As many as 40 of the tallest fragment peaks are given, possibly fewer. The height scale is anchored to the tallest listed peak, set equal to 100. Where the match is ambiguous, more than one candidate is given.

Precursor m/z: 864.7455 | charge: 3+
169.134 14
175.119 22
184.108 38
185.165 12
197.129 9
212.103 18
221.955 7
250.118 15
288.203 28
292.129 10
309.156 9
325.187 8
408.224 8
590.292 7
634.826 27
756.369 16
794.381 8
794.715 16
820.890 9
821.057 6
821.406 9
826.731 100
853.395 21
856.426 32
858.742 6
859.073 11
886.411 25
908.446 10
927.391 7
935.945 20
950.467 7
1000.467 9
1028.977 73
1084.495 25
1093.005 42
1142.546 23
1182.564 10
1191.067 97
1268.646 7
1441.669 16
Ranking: {"NPPVQGEVMEGADNQGAGEQGRPVR": 0.90}
Formula: C105H170N36O39S
Mass error: +0.0 ppm
Cleavages seen: 12 of 24
Species: Homo sapiens
Neutral mass: 2591.215 Da
Order taken from the database: G11-D13, N14-V24
Matched peaks:
y1: 175.119
y12: 1268.646
y12^2+: 634.826
y15^2+: 756.369
y16^2+: 820.890
y17^2+: 886.411
y18^2+: 935.945
y19^2+: 1000.467
y20^2+: 1028.977
y21^2+: 1093.005
y22^2+: 1142.546
y23^2+: 1191.067
y23^3+: 794.381
y24^3+: 826.731
b2: 212.103
b3: 309.156
b4: 408.224
y21-17^2+: 1084.495
y23-17^2+: 1182.564
b3-17: 292.129
a2: 184.108
p-18^3+: 858.742
p-17^3+: 859.073
int. PV-28: 169.134
int. PV: 197.129
int. PVQ: 325.187
y23^3+ 13C: 794.715

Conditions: The sample under study is from Homo sapiens. Experimental condition: material: kidney tissue; method: LC-MS/MS, Q Exactive HF. Fragmentation mode: HCD.